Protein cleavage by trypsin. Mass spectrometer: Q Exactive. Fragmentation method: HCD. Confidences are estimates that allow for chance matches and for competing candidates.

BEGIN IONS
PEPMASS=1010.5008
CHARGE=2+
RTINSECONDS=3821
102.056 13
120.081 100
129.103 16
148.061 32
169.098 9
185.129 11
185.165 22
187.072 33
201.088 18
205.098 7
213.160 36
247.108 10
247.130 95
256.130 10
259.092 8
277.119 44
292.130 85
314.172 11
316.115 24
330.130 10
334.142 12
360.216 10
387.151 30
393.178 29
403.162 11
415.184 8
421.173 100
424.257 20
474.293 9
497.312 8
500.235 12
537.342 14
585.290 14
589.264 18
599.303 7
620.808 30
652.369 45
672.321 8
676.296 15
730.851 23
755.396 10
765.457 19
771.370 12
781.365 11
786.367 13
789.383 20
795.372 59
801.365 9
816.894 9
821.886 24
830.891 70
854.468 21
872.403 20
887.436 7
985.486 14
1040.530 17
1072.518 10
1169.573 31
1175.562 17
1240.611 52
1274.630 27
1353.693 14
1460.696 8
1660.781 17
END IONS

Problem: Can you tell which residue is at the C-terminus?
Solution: It is glutamate (E).

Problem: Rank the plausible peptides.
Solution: SGFEPASLKEEVGEEAIVE, 0.99

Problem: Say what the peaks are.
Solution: 148.06 y1; 247.13 y2; 360.22 y3; 292.13 b3; 421.17 b4; 589.26 b6; 676.30 b7; 789.38 b8; 1175.56 b11; 1274.63 b12; 1460.70 b14; 730.85 b14^2; 795.37 b15^2; 1660.78 b16; 830.89 b16^2; 887.44 b17^2; 403.16 b4-H2O; 771.37 b8-H2O; 786.37 b15-H2O^2; 821.89 b16-H2O^2; 393.18 a4; 169.10 int(PA); 185.13 int(AI); 185.17 int(IV-CO); 187.07 int(GE); 201.09 int(EA); 205.10 int(GF); 213.16 int(IV); 256.13 int(PAS); 259.09 int(EE); 277.12 int(FE); 314.17 int(EAI); 316.12 int(GEE); 330.13 int(EEA); 334.14 int(GFE); 387.15 int(GEEA); 415.18 int(EEVG); 497.31 int(PASLK); 102.06 imm. E; 120.08 imm. F

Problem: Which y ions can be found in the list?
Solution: y1, y2 and y3.

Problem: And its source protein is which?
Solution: Myosin-9 (MYH9, P35579), residues 39 to 57.

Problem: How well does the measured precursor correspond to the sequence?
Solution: The m/z calculates to 1010.4915, so the error is +9.2 ppm.

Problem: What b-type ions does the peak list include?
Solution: b3, b4, b6, b7, b8, b11, b12, b14, b15, b16 and b17.